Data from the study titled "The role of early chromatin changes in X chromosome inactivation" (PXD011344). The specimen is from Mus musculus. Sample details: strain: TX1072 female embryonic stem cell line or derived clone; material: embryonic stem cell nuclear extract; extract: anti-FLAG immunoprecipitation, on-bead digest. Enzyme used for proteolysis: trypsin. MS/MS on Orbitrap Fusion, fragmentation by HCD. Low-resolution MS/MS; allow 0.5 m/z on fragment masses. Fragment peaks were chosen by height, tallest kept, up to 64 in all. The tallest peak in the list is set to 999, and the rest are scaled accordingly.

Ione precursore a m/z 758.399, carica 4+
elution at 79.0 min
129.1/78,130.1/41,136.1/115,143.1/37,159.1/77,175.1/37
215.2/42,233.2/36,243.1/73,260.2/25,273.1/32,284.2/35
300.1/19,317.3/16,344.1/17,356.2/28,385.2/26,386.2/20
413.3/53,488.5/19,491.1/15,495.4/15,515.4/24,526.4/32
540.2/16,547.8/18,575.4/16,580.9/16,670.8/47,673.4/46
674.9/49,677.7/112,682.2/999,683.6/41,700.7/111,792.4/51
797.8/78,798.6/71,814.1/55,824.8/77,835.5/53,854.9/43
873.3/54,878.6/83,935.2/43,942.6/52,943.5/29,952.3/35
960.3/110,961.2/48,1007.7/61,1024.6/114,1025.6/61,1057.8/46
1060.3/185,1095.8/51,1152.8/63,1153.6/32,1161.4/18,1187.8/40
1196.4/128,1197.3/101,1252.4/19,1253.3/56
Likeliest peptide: GLIEIISNAAEYENIPIRHHEDNLLR via the M+1 peak
Probability correct: 0.70
Could also be: GLIEIISN[Deamidated]AAEYENIPIRHHEDNLLR [0.15]
Measured neutral mass: 3029.567 Da (M+1 peak)
Ion assignments under the best match: y1 = 175.1 | y4 = 515.4 | y11++ = 700.7 | y13++ = 814.1 | y14++ = 878.6 | y15++ = 960.3 | y16++ = 1024.6 | y17++ = 1060.3 | y18++ = 1095.8 | y19++ = 1152.8 | y20++ = 1196.4 | b3 = 284.2 | b4 = 413.3 | b5 = 526.4 | a2 = 143.1 | y16-H2O+++ or y16-NH3+++ = 677.7 | Imm-Y = 136.1